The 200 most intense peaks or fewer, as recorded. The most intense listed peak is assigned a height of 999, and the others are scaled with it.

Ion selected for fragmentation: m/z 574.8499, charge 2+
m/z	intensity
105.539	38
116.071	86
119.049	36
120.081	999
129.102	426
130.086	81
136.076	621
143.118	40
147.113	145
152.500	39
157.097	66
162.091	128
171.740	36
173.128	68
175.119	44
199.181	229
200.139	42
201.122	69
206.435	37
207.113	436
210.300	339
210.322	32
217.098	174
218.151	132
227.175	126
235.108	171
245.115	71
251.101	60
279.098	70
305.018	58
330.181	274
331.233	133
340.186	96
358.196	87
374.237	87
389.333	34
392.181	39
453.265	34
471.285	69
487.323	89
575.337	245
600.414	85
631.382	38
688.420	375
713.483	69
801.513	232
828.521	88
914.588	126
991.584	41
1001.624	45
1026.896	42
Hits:
1) FSLLLTE[Methyl]IAK | very likely, 85%
Modifications: methylation on E7
Molecular formula: C55H93N11O15
Calculated mass: 1147.6853 Da
Precursor mass error: -0.0 ppm
Share of listed intensity explained: 63%
Backbone bonds with an ion: 7 of 9
Organism: Bacillus subtilis
Neutral mass: 1147.685 Da
Identified fragments: 120.081 imm F, 129.102 y1-18, 130.086 y1-17, 147.113 y1, 199.181 LL-28 internal, 200.139 y2-18, 201.122 y2-17, 207.113 a2, 217.098 b2-18, 218.151 y2, 227.175 LL internal, 235.108 b2, 245.115 TE[Methyl] internal, 330.181 b3-18, 331.233 y3, 340.186 LTE[Methyl]-18 internal, 358.196 LTE[Methyl] internal, 471.285 LLTE[Methyl] internal, 688.420 y6, 801.513 y7, 914.588 y8, 1001.624 y9

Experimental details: Biological source: Bacillus subtilis subsp. subtilis str. 168. Recorded for this sample: strain: 168. The proteins had been digested by trypsin. Instrument = Q Exactive.